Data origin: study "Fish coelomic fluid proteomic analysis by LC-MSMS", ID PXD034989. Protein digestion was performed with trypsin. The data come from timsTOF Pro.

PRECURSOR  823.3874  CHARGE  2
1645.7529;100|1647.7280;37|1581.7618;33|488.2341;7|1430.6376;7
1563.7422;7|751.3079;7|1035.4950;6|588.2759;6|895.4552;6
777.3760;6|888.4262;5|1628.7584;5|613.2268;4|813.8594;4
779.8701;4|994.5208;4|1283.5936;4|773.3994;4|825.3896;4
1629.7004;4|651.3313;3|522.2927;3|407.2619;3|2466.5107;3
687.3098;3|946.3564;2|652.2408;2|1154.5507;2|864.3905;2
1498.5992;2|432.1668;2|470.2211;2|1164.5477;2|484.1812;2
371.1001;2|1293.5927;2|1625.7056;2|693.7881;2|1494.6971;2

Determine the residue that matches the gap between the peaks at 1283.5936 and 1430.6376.
That is a gap of 147.0440, so it matches methionine (M) with oxidation (residue mass 147.0354).

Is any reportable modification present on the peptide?
Yes, it bears oxidation on M3 and carbamidomethylation on C5.

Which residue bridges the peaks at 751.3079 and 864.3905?
The step is 113.0826; leucine or isoleucine (L/I) has residue mass 113.0841 and matches it.

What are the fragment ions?
407.26 -> y3 +FLK; 522.29 -> y4 +D; 651.33 -> y5 +E; 895.46 -> y7 +LM; 994.52 -> y8 +V; 1154.55 -> y9 +C[Carbamidomethyl]; 1283.59 -> y10 +E; 1430.64 -> y11 +M[Oxidation]; 779.87 -> y12²⁺ +K; 652.24 -> b5; 751.31 -> b6 +V; 864.39 -> b7 +L; 693.79 -> b11²⁺; 687.31 -> b6-CH4SO; 1645.75 -> parent

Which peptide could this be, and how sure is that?
SKM[Oxidation]EC[Carbamidomethyl]VLMEDFLK
Confidence: confident, 99%

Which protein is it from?
Apolipoprotein M (A0A8C1P5G3, Cyprinus carpio), residues 165 to 177 (shared; other genes: 1).

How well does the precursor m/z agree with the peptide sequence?
The error is +2.5 ppm, given a calculated m/z of 823.3853.

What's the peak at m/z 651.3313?
Ion: y5. m/z: 651.3313. Corresponds to the last 5 residues (EDFLK), charge 1+.